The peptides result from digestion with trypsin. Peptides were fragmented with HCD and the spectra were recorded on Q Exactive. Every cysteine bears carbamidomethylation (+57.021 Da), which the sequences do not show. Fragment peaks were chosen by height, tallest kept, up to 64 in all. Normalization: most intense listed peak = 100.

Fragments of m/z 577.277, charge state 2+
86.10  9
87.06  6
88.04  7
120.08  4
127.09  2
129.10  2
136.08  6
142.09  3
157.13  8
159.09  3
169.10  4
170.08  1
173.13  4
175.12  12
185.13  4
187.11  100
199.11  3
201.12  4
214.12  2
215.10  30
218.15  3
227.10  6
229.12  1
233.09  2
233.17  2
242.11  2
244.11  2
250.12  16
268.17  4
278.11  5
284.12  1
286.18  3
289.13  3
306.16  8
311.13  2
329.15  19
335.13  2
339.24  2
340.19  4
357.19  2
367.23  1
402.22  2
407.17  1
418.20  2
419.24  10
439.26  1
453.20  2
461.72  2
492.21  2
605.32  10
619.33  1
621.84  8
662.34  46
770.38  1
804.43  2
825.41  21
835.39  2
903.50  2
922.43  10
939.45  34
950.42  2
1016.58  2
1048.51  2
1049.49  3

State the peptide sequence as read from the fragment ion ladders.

Precursor record: m/z 577.277 | charge 2+ | neutral mass 1152.539 Da.

From the C-terminus, the y series, with water plus one proton (19.018) as its origin:
y1 175.12: +156.10 = R
y2 306.16: +131.04 = M
y3 419.24: +113.08 = L/I
y4 605.32: +186.08 = W
y5 662.34: +57.02 = G
y6 825.41: +163.07 = Y
y7 939.45: +114.04 = N
The gap from the last y ion to the whole peptide (MH+) is 214.10, which corresponds to possibly D + V

b ladder (N-terminus first), start = proton (1.007):
b2 215.10: +214.09 = possibly D + V
b3 329.15: +114.05 = N
b4 492.21: +163.06 = Y

Together the steps give [gap 214.09]NYGWLMR, with each open stretch written as its mass. L is written for L/I.

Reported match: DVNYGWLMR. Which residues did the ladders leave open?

Gap 214.09 -> DV (214.095)
The peptide's calculated mass is 1152.539 Da.

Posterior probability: 99%
Assigned peaks:
a2 187.11
y5 662.34
y7 939.45
b2 215.10
y6 825.41
b3 329.15
NY-CO internal 250.12
y1 175.12
y3 419.24
y7-NH3 922.43
y4 605.32
immonium L/I 86.10
y2 306.16
a1 88.04
immonium Y 136.08
immonium N 87.06
NY internal 278.11
immonium W 159.09
y2-NH3 289.13
NYG internal 335.13
b3-H2O 311.13
VN internal 214.12
GW internal 244.11
y3-NH3 402.22
y7-NH3²⁺ 461.72
GWL internal 357.19
b4 492.21
YGW internal 407.17